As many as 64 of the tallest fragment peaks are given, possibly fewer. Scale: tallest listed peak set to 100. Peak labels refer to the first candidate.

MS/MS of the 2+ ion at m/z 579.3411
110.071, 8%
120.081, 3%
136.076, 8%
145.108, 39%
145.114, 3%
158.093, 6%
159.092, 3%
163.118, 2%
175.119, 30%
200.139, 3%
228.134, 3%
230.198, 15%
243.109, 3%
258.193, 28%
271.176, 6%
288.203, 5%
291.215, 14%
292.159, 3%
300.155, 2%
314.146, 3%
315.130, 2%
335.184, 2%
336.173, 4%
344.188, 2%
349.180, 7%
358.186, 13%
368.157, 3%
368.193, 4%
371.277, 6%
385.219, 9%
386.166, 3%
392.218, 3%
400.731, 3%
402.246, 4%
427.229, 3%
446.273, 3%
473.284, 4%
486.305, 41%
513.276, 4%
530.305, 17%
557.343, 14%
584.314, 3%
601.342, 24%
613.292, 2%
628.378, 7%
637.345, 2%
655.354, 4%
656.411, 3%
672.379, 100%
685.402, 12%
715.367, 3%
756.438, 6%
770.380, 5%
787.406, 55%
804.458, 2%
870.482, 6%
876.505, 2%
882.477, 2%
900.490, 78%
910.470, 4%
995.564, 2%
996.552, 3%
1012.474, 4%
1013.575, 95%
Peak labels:
cleaved tag	145.108
y1-NH3	158.093
y1	175.119
NL-CO internal	200.139
NL internal	228.134
a1	230.198
GAN internal	243.109
b1	258.193
y2-NH3	271.176
y2	288.203
LDA internal	300.155
AGAN internal	314.146
DAAG internal	315.130
b2	371.277
y3-NH3	385.219
y3	402.246
y4	473.284
b3	486.305
y5-NH3	513.276
y5	530.305
b4	557.343
y6-NH3	584.314
y6	601.342
b5	628.378
y7-NH3	655.354
y7	672.379
b6	685.402
b7	756.438
y8-NH3	770.380
y8	787.406
b8	870.482
y9-H2O	882.477
y9	900.490
Candidate: [iTRAQ4plex]-LLDAAGANLR
Posterior probability: 99%
Monoisotopic mass: 1156.6686 Da
Error: -0.8 ppm
Stretches of unproven order: none

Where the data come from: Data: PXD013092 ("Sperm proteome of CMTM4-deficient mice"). Organism: Mus musculus. Proteins were subjected to digestion with trypsin. These spectra were measured on Q Exactive.